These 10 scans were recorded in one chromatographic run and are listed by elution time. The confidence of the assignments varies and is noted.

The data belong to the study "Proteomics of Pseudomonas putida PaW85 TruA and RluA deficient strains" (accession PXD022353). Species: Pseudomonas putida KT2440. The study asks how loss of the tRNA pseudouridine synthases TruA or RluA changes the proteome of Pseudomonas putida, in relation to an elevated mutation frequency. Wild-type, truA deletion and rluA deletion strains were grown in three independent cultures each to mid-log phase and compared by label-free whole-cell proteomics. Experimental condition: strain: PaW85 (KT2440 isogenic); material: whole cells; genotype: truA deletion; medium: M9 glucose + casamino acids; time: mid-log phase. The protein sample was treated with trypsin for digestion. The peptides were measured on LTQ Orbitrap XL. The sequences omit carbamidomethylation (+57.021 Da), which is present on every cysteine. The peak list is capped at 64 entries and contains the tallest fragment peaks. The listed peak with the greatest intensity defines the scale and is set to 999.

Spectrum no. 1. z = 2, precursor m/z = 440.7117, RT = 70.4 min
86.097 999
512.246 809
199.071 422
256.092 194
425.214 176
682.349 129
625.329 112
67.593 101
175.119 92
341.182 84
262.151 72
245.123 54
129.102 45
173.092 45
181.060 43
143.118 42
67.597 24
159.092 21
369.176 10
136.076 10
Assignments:
y1: 175.12
y2: 262.15
y3: 425.21
y4: 512.25
y5: 625.33
y6: 682.35
b2: 199.07
b3: 256.09
b4: 369.18
y2-17: 245.12
b2-18: 181.06
a4: 341.18
Imm-L/I: 86.10
Imm-Y: 136.08
Candidates, best first:
  TN[-17.0265]GLSYSR, more likely than not

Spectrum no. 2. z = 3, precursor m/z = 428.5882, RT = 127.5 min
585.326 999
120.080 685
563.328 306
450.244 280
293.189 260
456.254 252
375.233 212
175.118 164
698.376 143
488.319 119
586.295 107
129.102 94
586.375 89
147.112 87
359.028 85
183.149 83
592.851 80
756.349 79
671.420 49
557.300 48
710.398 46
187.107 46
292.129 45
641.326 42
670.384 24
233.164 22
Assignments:
y1: 175.12
y3: 375.23
y4: 488.32
y5^2: 293.19
b4: 456.25
b6: 698.38
a6: 670.38
Candidates, best first:
  RLADELPLTVR via the M+1 peak, more likely than not
  RLGEELPLTVR via the M+1 peak, less likely
The evidence is split between these peptides.

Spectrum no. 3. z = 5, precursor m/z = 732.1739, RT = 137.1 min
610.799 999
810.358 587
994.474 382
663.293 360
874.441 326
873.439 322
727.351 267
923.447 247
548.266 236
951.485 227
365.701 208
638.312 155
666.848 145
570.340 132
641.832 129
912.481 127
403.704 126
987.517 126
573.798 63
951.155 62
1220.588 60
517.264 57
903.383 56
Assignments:
y5: 548.27
y6: 663.29
y7: 810.36
y8: 923.45
y9: 994.47
y28^3: 951.16
b7^2: 403.70
b10^2: 517.26
b13^2: 638.31
Candidates, best first:
  HTKPNPMAGVQGGIVEKEAPLHASNVAIFN[+0.9840]GETNK, about even

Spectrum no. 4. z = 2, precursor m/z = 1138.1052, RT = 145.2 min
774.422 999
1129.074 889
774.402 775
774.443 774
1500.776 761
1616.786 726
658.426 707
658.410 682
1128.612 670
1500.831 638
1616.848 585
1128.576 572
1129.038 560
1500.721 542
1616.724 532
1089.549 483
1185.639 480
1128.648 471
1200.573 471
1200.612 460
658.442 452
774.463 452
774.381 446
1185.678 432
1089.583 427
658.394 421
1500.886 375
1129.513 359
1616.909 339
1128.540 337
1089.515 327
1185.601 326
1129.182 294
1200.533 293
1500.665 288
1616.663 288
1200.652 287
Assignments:
y6: 658.43
y11: 1185.64
y14: 1500.78
b6: 774.42
b9: 1089.58
b14: 1616.79
precursor-18^2: 1128.61
precursor-17^2: 1129.07
Candidates, best first:
  RFQKVDVSEPSVEDTVGILR via the M+1 peak, about even

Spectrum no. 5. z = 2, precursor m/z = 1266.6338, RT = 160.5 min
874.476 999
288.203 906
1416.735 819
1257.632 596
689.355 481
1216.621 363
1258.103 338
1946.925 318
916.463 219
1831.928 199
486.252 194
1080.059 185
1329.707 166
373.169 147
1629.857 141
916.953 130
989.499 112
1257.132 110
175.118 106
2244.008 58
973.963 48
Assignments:
y1: 175.12
y2: 288.20
y6: 689.36
y8: 874.48
y9: 989.50
y11: 1216.62
y12: 1329.71
y13: 1416.74
y15: 1629.86
y17: 1831.93
y17^2: 916.46
y18: 1946.93
y18^2: 973.96
y20^2: 1080.06
b4: 373.17
b5: 486.25
precursor-18^2: 1257.13
precursor-17^2: 1257.63
Candidates, best first:
  GSIDLVDSDNVSLNLDGKGTQDLR via the M+1 peak, almost certain
Backbone bonds with an ion: 13 of 23 | Organism: Pseudomonas putida | Order not shown by the fragments: G1-D4, S8-D9, N10-V11, N14-L15, G17-K18, G19-D22

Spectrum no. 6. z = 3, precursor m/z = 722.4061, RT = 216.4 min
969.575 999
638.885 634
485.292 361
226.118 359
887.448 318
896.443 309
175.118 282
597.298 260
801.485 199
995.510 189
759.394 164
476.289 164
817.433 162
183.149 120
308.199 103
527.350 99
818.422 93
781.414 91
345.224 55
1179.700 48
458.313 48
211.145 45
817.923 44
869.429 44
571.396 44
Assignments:
y1: 175.12
y3: 345.22
y4: 458.31
y5: 571.40
y7: 801.49
y9: 969.58
y9^2: 485.29
y11: 1179.70
y12^2: 638.89
b9: 887.45
y9-18^2: 476.29
b9-18: 869.43
internal-LP-28: 183.15
internal-LP: 211.15
internal-LPP: 308.20
Candidates, best first:
  AEGLSSTQLPPLPATEIIGLR via the M+2 peak, highly likely
Backbone bonds with an ion: 8 of 20 | Organism: Pseudomonas putida | Order not shown by the fragments: A1-L9, P11-L12, P13-A14, T15-E16, G19-L20

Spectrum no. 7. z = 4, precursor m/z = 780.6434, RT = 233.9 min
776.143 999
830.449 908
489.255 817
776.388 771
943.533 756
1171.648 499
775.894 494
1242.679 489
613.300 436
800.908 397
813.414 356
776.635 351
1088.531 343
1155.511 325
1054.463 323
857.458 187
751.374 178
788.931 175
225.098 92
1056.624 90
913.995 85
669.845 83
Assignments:
y10: 1054.46
y11: 1155.51
b7: 813.41
b9: 1088.53
b10^2: 613.30
b11^2: 669.85
b12^2: 751.37
b13^2: 800.91
b14^2: 857.46
b15^2: 914.00
precursor-18^4: 775.89
precursor-17^4: 776.14
precursor-17^4 13C: 776.39
precursor-17^4 13C2: 776.64
Candidates, best first:
  TLRETPDFQHLYVLLHTSLDSAMSSEK via the M+1 peak, highly likely
Backbone bonds with an ion: 10 of 26 | Organism: Pseudomonas putida | Order not shown by the fragments: T1-D7, F8-Q9, S18-K27

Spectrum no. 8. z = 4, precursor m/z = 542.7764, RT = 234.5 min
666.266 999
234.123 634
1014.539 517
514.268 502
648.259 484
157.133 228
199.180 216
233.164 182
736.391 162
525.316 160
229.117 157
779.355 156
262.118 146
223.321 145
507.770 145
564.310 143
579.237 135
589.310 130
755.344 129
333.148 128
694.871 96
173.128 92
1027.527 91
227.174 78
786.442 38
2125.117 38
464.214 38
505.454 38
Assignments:
y4: 525.32
y8: 1014.54
y8^2: 507.77
y9^2: 564.31
y11^2: 694.87
b4: 464.21
b5: 579.24
b6: 666.27
b7: 779.36
b6-18: 648.26
internal-ID: 229.12
internal-NF-28: 234.12
internal-NF: 262.12
Candidates, best first:
  KGDYDSLNFIDNFLHQIK via the M+1 peak, highly likely
Backbone bonds with an ion: 7 of 17 | Organism: Pseudomonas putida | Order not shown by the fragments: K1-Y4, N8-F9, D11-L14, H15-K18

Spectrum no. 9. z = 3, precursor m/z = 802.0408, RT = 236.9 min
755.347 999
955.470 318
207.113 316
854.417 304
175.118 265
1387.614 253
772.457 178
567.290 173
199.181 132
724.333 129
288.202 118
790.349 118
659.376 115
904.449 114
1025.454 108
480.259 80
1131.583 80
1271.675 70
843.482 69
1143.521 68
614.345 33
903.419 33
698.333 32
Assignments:
y1: 175.12
y4: 480.26
y5: 567.29
y6: 698.33
y7: 755.35
y8: 854.42
y9: 955.47
y11: 1143.52
y13: 1387.61
b9: 790.35
b10: 903.42
Candidates, best first:
  VM[+15.9949]SAADAAGLIEDGMTVGMSGFTR via the M+1 peak, highly likely
Backbone bonds with an ion: 11 of 23 | Organism: Pseudomonas putida | Order not shown by the fragments: V1-G9, E12-D13, G14-M15, G21-T23

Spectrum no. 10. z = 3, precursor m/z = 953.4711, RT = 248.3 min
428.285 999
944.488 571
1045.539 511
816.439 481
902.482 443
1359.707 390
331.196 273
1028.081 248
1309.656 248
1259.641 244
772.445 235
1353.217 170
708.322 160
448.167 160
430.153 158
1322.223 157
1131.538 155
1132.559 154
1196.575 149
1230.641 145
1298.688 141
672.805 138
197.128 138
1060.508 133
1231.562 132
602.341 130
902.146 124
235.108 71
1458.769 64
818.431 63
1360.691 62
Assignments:
y4: 602.34
y6: 772.45
y8: 944.49
y9: 1045.54
y11: 1259.64
b13^2: 672.81
b14^2: 708.32
Candidates, best first:
  GANSNMHATEAFLALADVTGN[+0.9840]GLWLQR, highly likely
Backbone bonds with an ion: 7 of 26 | Organism: Pseudomonas putida | Order not shown by the fragments: G1-L13, L15-A16, D17-V18, G20-N21, G22-L23, W24-R27